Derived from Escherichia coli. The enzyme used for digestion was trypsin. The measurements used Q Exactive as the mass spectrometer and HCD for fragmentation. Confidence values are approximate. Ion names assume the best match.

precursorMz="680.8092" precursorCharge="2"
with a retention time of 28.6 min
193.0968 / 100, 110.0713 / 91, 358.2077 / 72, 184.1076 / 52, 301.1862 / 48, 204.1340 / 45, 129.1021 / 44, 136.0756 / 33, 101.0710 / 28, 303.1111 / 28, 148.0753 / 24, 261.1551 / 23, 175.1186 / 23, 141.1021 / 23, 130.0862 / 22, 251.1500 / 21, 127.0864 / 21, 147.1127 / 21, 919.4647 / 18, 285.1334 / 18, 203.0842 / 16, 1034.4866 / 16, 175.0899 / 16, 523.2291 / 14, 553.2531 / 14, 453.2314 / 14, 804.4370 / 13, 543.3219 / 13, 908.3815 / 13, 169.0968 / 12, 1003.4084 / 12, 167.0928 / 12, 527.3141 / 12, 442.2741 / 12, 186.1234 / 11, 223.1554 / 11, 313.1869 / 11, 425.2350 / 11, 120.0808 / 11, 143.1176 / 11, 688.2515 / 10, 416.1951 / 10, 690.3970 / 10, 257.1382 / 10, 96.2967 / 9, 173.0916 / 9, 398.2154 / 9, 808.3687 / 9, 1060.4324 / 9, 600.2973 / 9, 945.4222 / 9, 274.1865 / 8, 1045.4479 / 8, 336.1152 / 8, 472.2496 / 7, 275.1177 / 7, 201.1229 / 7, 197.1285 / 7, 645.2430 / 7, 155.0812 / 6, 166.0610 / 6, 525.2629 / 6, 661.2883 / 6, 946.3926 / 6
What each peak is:
110.0713,imm H
301.1862,y3
204.1340,y2
129.1021,y1-H2O
130.0862,y1-NH3
147.1127,y1
203.0842,b2
175.0899,a2
523.2291,y8++
453.2314,b4
908.3815,y7
186.1234,y2-H2O
425.2350,a4
120.0808,imm F
398.2154,internal-LHF
1060.4324,b8
600.2973,b5
1045.4479,y8
946.3926,b7
Match: AMLHFC[+57.0215]E[+57.0215]NPGK [0.70]